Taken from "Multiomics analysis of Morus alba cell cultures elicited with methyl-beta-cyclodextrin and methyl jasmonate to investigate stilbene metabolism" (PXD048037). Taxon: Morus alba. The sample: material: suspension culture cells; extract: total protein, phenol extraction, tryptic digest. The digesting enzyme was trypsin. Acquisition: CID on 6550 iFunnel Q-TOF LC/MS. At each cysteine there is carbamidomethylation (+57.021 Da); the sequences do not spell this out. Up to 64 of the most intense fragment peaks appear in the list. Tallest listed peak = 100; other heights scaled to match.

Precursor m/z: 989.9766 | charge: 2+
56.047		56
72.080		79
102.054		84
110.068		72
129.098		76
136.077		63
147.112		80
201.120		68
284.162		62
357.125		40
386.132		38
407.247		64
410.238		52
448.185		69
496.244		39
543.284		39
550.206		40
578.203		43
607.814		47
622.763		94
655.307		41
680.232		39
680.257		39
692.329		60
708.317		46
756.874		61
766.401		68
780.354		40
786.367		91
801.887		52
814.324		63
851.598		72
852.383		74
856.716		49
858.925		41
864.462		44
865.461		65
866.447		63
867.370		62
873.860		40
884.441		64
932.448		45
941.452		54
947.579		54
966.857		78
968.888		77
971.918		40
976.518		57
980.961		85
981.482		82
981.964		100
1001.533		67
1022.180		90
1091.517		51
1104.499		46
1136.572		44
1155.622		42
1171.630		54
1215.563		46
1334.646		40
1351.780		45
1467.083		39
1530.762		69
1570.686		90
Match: DFGEETEGLHVVQEYVK
Probability correct: 0.99
Modified residues: none
Chemical formula: C88H131N21O31
Theoretical neutral mass: 1977.9320 Da
Mass error: +3.4 ppm
Matched intensity: 29%
Bonds covered: 10 of 16
Source protein: 40S ribosomal protein S12 (L484_003301, W9RC98)
Location: 102-118
Measured neutral mass: 1977.939 Da
Explained peaks: y1 +K = 147.11; y7 = 864.46; y8 +H = 1001.53; y10 +GL = 1171.63; y13 +ETE = 1530.76; y15++ +GE = 858.93; y16++ +F = 932.45; b5 = 578.20; b14 = 1570.69; b15++ +Y = 867.37; y13-H2O++ = 756.87; a5 = 550.21; precursor-H2O++ = 980.96; imm. V = 72.08; imm. E = 102.05; imm. H = 110.07; imm. Y = 136.08